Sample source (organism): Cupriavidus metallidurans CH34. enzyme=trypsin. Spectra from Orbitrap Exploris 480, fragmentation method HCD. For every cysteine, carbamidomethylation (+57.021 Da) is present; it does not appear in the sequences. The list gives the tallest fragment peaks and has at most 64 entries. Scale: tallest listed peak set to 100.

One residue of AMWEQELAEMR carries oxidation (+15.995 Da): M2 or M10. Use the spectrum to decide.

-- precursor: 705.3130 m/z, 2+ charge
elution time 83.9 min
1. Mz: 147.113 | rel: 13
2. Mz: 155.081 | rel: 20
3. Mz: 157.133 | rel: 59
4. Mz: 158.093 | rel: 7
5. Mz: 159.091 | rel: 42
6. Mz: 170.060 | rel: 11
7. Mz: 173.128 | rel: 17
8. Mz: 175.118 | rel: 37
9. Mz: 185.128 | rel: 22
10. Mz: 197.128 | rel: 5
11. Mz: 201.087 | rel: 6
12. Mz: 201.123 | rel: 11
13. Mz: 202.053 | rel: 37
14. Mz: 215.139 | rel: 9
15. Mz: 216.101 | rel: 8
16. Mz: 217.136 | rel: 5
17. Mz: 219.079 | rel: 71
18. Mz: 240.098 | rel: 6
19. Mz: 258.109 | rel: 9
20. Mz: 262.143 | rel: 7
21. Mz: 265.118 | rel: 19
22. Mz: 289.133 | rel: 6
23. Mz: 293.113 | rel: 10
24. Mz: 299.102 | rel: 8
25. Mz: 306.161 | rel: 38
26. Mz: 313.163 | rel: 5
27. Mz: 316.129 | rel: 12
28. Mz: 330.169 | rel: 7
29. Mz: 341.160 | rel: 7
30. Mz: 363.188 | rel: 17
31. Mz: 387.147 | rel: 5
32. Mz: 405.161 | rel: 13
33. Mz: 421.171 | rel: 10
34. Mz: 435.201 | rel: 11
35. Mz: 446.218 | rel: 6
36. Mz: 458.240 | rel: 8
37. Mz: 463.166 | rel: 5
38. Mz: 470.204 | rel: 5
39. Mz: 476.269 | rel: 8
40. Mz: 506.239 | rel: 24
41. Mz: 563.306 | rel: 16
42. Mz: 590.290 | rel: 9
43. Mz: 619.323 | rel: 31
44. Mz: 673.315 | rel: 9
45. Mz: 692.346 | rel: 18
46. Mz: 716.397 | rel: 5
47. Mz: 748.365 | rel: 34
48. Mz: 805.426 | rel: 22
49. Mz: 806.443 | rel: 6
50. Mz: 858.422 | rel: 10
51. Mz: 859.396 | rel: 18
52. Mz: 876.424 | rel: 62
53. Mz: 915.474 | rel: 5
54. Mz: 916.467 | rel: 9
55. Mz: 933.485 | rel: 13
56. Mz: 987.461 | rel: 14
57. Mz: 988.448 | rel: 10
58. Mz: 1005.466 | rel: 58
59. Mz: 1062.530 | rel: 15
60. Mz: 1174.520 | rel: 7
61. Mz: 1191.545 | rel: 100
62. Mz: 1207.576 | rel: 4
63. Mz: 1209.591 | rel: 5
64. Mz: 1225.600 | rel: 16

The assignment to M2 agrees with b2 at 219.079, y7 at 876.424 and y9 at 1191.545, while the assignment to M10 does not. It is on M2, making the peptide AM[Oxidation]WEQELAEMR.

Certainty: 99%
Peak identities: b2-CH4SO 155.081, y1-NH3 158.093, imm(W) 159.091, y1 175.118, int. AE 201.087, b2 219.079, int. EQ-H2O 240.098, int. EQ 258.109, y2-NH3 289.133, y2 306.161, int. WE 316.129, b3-CH4SO 341.160, b3-H2O 387.147, b3 405.161, y3 435.201, int. M[Oxidation]WE 463.166, b4-CH4SO 470.204, y4 506.239, y5 619.323, precursor-CH4SO 2+ 673.315, y6 748.365, y7-NH3 859.396, y7 876.424, y8-H2O 987.461, y8-NH3 988.448, y8 1005.466, y9-NH3 1174.520, y9 1191.545
Probable co-eluting peptide: AIYEQLESITDK (2+), giving y1 147.113, b2 185.128, y3 363.188, y4 476.269, y5 563.306, y6 692.346, y7 805.426, y8 933.485, y9 1062.530, y10 1225.600